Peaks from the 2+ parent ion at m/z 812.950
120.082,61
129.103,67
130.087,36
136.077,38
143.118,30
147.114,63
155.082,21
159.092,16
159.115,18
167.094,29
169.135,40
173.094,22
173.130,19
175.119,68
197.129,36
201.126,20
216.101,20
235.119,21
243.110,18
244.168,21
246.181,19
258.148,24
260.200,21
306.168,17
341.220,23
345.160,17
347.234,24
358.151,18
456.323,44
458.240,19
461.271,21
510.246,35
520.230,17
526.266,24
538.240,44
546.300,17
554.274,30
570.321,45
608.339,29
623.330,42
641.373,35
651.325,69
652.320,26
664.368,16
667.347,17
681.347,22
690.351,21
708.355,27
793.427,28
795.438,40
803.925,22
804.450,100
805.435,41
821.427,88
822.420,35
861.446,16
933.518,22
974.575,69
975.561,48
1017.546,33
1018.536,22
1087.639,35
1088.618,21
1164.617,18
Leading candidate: GGQTH[+57.0215]LGLPVFNTVK (probable, 90%)
Modified residues: carbamidomethylation on H5
Elemental formula: C73H117N21O21
Intensity explained: 55%
Backbone bonds with an ion: 11 of 14
Protein match: Succinate--CoA ligase [ADP/GDP-forming] subunit alpha, mitochondrial (SUCLG1, P53597)
Protein's organism: Homo sapiens
Observed mass: 1623.885 Da
Order taken from the database: G1-Q3, P9-V10
Fragment annotation: 120.08 (immonium F) | 129.10 (y1-H2O+) | 130.09 (y1-NH3+) | 147.11 (y1+) | 169.14 (internal PV-CO) | 197.13 (internal PV) | 243.11 (b3+) | 246.18 (y2+) | 347.23 (y3+) | 458.24 (internal PVFN) | 461.27 (y4+) | 510.25 (a5+) | 520.23 (b5-H2O+) | 538.24 (b5+) | 608.34 (y5+) | 623.33 (a6+) | 641.37 (y11++) | 651.33 (b6+) | 681.35 (b13-H2O++) | 690.35 (b13++) | 708.36 (b7+) | 793.43 (a8+) | 803.93 (precursor-H2O++) | 804.45 (y7+) | 821.43 (b8+) | 974.58 (y9+) | 1017.55 (b10+) | 1087.64 (y10+) | 1164.62 (b11+)

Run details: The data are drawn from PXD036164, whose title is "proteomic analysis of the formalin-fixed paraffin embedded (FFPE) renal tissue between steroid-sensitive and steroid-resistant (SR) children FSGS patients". Source species: Homo sapiens. FFPE sections deparaffinized (xylene, ethanol series), lysed/reduced/alkylated at 99°C, trypsin digested, C18 desalted; EASY-nLC 1200 C18 75 min gradient on Q Exactive HF-X, DDA, HCD. The sample: material: kidney biopsy, formalin-fixed paraffin-embedded; clinical group: focal segmental glomerulosclerosis (children). The peptides come from proteins digested with trypsin. Fragmentation was done with HCD.